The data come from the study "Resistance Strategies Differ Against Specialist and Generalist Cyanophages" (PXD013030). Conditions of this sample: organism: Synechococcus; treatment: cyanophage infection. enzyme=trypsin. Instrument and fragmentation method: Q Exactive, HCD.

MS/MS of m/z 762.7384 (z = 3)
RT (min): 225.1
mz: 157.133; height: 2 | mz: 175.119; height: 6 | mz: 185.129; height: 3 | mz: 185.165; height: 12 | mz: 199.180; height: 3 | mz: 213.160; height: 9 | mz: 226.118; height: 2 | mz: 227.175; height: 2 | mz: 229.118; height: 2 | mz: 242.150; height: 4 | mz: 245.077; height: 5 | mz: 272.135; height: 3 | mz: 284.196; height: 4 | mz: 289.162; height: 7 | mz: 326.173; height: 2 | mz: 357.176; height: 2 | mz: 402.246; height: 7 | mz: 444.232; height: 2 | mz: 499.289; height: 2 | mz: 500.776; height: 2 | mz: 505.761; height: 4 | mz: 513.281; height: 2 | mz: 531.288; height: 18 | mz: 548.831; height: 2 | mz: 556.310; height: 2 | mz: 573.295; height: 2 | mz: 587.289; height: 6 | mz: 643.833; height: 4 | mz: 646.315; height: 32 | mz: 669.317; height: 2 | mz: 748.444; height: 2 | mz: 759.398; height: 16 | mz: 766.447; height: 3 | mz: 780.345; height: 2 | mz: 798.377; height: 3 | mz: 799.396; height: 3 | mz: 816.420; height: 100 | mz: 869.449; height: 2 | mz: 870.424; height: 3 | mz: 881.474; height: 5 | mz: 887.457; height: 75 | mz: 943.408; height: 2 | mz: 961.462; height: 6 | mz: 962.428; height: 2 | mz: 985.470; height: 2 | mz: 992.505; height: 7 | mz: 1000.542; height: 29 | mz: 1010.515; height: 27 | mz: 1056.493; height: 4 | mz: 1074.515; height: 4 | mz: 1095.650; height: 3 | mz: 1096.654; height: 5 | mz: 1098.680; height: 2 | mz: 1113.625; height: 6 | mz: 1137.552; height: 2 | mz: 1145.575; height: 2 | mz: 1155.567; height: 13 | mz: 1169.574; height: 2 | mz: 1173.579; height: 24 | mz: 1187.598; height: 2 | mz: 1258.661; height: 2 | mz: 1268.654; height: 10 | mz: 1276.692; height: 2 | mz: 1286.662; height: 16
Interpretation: LVAGGTGPLDEYLIAGLDEINR
P(correct): 65%
Not ruled out: LVAGGTGPLDEYLIAGIDEINR (prob. 30%)
These differ only by I and L, which have the same mass.
Precursor neutral mass: 2285.193 Da
Ions assigned, assuming the first:
157.13	IA-CO internal
175.12	y1+
185.13	IA internal
185.17	a2+
199.18	LI-CO internal
213.16	b2+
227.18	LI internal
229.12	LD internal
242.15	IAG internal
245.08	DE internal
272.14	y2-NH3+
284.20	b3+
289.16	y2+
326.17	PLD internal
357.18	EIN internal
402.25	y3+
444.23	y8++
499.29	b6+
500.78	y9++
513.28	y4-H2O+
531.29	y4+
556.31	b7+
646.32	y5+
759.40	y6+
766.45	b9+
799.40	y7-NH3+
816.42	y7+
869.45	y8-H2O+
870.42	y8-NH3+
881.47	b10+
887.46	y8+
992.51	b11-H2O+
1000.54	y9+
1010.52	b11+
1113.63	y10+
1145.58	a12+
1155.57	b12-H2O+
1173.58	b12+
1258.66	a13+
1268.65	b13-H2O+
1276.69	y11+
1286.66	b13+